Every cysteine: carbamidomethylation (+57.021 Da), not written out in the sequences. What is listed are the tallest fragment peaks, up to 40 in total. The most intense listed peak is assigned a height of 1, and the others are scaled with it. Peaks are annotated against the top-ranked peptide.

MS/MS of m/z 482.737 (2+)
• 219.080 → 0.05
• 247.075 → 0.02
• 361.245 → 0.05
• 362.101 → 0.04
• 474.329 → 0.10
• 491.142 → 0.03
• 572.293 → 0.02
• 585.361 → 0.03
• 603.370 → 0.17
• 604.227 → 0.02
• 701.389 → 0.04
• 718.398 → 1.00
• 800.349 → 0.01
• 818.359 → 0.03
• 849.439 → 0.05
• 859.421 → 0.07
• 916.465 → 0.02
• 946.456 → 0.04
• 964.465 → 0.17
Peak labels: 361.245: y2; 474.329: y3; 603.370: y4; 718.398: y5; 849.439: y6; 247.075: b2; 362.101: b3; 491.142: b4; 604.227: b5; 818.359: b6; 585.361: y4-H2O; 800.349: b6-H2O; 219.080: a2; 964.465: precursor; 572.293: DELK(hib) internal
Call: DMDELK(hib)K (0.90)
Calculated mass: 963.4583 Da
Share of listed intensity explained: 91%
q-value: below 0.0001
Protein's organism: Mus musculus
Order taken from the database: none

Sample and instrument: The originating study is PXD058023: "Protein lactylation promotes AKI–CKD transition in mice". The sample comes from Mus musculus. Cleavage enzyme: trypsin. Tandem mass spectra were obtained on timsTOF Pro. Multiply charged fragments may be listed at their singly charged m/z, since the data were charge-deconvoluted.